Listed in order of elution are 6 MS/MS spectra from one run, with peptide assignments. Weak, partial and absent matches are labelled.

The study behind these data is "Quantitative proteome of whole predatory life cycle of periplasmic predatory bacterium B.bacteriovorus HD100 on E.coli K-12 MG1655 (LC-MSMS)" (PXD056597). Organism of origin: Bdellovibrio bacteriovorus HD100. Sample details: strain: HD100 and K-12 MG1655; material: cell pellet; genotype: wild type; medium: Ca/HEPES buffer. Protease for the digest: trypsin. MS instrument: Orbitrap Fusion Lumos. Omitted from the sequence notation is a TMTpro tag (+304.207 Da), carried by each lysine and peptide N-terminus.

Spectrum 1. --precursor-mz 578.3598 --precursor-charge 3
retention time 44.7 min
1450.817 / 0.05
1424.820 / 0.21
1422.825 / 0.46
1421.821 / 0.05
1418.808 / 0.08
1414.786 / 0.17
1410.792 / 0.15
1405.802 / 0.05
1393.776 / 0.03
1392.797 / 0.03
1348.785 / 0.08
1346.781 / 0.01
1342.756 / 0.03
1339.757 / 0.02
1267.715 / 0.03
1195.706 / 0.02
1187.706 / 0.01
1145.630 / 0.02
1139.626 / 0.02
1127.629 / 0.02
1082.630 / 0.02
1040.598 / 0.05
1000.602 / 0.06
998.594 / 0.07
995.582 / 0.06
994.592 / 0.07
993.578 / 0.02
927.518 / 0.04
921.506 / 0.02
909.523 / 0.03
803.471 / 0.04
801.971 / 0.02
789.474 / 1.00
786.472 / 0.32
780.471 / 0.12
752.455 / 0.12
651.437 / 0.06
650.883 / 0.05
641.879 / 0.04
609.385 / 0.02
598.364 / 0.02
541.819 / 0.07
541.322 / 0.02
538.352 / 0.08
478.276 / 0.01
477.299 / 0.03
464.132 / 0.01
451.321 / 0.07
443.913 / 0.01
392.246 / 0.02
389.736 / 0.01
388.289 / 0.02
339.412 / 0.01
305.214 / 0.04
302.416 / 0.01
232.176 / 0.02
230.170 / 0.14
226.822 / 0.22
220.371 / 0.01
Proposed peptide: SKEELSK
Match probability: 90%
Not ruled out: none in contention
Calculated monoisotopic mass: 1732.0552 Da
Precursor neutral mass: 1732.058 Da
What each peak is: 451.321 y1 | 538.352 y2 | 651.437 y3 | 780.471 y4 | 909.523 y5 | 392.246 b1 | 477.299 b3^2 | 1082.630 b4 | 541.819 b4^2 | 1195.706 b5 | 598.364 b5^2 | 641.879 b6^2 | 305.214 whole tag

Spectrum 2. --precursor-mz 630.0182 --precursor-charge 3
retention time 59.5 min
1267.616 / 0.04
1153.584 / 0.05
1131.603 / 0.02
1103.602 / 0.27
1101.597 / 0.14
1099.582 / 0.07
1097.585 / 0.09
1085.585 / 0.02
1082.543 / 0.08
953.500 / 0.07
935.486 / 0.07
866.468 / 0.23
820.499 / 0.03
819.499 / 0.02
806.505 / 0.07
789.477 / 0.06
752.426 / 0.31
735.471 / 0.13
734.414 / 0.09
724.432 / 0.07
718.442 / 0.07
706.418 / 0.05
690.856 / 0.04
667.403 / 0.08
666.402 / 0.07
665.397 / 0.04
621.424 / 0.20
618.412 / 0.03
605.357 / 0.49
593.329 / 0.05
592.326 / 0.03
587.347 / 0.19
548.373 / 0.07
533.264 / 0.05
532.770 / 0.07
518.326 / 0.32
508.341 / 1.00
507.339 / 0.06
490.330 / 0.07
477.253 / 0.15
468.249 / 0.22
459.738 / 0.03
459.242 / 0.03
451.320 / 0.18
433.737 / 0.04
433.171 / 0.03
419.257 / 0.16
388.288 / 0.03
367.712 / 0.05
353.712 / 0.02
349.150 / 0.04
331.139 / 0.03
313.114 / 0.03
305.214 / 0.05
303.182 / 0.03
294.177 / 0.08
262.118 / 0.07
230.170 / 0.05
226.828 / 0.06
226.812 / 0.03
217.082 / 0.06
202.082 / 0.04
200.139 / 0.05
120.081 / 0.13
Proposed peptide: NVSFNSEANLGK
Match probability: 99%
Not ruled out: none in contention
Calculated monoisotopic mass: 1887.0347 Da
From protein: site-specific DNA-methyltransferase (adenine-specific) (hsdM, Q6MH61)
Species: Bdellovibrio bacteriovorus
Precursor neutral mass: 1887.033 Da
What each peak is: 451.320 y1 | 508.341 y2 | 621.424 y3 | 735.471 y4 | 806.505 y5 | 419.257 b1 | 518.326 b2 | 605.357 b3 | 752.426 b4 | 866.468 b5 | 953.500 b6 | 1082.543 b7 | 1153.584 b8 | 1267.616 b9 | 718.442 y4-NH3 | 789.477 y5-NH3 | 587.347 b3-H2O | 734.414 b4-H2O | 935.486 b6-H2O | 490.330 a2 | 724.432 a4 | 202.082 internal-NS | 217.082 internal-SE | 262.118 internal-FN | 331.139 internal-SFN-H2O | 349.150 internal-SFN | 120.081 imm. F | 305.214 whole tag

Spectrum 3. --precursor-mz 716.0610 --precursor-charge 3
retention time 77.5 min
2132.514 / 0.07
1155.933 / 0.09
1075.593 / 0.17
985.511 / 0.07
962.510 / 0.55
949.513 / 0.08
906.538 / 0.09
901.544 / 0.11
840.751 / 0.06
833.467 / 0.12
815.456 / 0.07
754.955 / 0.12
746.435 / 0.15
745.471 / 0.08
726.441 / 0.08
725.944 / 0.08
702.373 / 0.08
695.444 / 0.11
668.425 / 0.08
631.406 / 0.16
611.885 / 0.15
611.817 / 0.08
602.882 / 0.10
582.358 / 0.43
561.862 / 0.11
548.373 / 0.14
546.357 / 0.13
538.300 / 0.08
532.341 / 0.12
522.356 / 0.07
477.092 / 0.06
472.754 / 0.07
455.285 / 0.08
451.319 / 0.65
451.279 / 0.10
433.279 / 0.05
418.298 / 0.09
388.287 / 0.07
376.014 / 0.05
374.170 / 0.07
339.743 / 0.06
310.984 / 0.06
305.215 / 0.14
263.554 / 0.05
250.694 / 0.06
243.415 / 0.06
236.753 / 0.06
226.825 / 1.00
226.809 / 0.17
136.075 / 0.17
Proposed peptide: NLVDSEIM(ox)AGTLMK
Match probability: 98%
Not ruled out: none in contention
Calculated monoisotopic mass: 2145.1671 Da
From protein: Ribosomal protein uS12 methylthiotransferase RimO (rimO, Q6MGT1)
Species: Bdellovibrio bacteriovorus
Precursor neutral mass: 2145.161 Da
What each peak is: 451.319 y1 | 582.358 y2 | 695.444 y3 | 532.341 b2 | 631.406 b3 | 746.435 b4 | 833.467 b5 | 962.510 b6 | 1075.593 b7 | 906.538 y6-H2O | 815.456 b5-H2O | 305.215 whole tag

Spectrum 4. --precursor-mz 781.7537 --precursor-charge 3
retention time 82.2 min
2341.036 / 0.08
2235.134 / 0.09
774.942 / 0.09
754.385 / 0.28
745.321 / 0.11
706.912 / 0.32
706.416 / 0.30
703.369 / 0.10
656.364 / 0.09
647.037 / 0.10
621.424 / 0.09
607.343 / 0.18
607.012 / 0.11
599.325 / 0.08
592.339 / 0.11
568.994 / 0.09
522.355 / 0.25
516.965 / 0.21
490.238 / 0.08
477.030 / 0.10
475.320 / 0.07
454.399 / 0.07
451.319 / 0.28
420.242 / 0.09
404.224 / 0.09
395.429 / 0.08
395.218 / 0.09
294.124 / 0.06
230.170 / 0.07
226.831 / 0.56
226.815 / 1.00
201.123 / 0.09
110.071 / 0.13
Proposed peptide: none found
Precursor neutral mass: 2342.239 Da

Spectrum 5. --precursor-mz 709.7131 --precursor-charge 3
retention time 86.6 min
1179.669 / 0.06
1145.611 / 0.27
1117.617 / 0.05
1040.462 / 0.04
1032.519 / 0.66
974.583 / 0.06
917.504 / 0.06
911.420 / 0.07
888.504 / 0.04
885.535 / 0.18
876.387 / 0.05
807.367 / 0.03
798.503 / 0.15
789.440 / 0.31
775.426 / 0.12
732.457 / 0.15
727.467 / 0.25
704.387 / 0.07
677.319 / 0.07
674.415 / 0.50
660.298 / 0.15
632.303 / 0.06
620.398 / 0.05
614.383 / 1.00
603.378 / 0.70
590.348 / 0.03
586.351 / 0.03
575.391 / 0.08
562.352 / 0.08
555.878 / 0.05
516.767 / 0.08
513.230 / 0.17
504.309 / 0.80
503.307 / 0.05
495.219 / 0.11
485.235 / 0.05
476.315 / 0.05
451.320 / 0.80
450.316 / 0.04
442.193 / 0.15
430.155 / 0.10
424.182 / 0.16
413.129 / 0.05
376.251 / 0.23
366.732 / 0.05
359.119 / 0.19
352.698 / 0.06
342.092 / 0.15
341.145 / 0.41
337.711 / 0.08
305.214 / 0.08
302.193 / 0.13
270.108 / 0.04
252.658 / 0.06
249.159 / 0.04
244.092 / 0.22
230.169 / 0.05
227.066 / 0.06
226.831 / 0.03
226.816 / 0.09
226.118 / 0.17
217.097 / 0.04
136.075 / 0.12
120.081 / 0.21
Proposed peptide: SGIIGLELESFSSAEAGR
Match probability: 90%
Not ruled out: none in contention
Calculated monoisotopic mass: 2126.1180 Da
From protein: Phosphohistidine phosphatase (sixA, Q6MP54)
Species: Bdellovibrio bacteriovorus
Precursor neutral mass: 2126.117 Da
What each peak is: 677.319 y7 | 911.420 y9 | 1040.462 y10 | 562.352 b3 | 732.457 b5 | 974.583 b7 | 660.298 y7-NH3 | 807.367 y8-NH3 | 120.081 imm. F | 305.214 whole tag
Likely co-fragmented peptide: AQVADQDIPQDTAFFSALYK (4+, m/z 709.88): 451.320 y1 | 504.309 b2 | 603.378 b3 | 614.383 y2 | 674.415 b4 | 727.467 y3 | 789.440 b5 | 798.503 y4 | 885.535 y5 | 917.504 b6 | 1145.611 b8 | 1179.669 y7

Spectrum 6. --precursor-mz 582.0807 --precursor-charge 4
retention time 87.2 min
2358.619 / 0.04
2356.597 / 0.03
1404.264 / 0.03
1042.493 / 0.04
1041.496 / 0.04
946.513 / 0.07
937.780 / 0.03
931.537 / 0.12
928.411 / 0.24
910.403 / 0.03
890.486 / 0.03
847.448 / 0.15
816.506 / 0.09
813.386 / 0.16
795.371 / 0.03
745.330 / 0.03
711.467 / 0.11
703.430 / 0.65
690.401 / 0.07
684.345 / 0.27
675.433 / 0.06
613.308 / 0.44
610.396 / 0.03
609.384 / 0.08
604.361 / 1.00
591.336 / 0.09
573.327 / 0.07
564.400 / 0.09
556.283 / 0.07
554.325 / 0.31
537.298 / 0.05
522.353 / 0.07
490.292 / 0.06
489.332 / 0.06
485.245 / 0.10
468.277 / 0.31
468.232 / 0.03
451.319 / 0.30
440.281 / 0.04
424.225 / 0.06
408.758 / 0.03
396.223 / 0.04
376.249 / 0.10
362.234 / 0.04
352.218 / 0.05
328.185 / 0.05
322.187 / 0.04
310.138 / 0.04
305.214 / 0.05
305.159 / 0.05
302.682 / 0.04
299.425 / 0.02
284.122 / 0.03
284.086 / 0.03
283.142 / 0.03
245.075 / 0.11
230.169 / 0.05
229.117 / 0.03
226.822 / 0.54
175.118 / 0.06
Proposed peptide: ELGNEVPTEPMIFLK
Match probability: 90%
Not ruled out: none in contention
Calculated monoisotopic mass: 2324.2947 Da
From protein: Fumarylacetoacetase-like C-terminal domain-containing protein (Bd1253, Q6MNK0)
Species: Bdellovibrio bacteriovorus
Precursor neutral mass: 2324.294 Da
What each peak is: 451.319 y1 | 564.400 y2 | 711.467 y3 | 690.401 y9^2 | 604.361 b3 | 847.448 b5 | 946.513 b6 | 305.214 whole tag
Likely co-fragmented peptide: AIDVLDEAGAYFR (3+, m/z 581.98): 175.118 y1 | 322.187 y2 | 489.332 b2 | 556.283 y4 | 613.308 y5 | 684.345 y6 | 703.430 b4 | 813.386 y7 | 928.411 y8 | 931.537 b6 | 1041.496 y9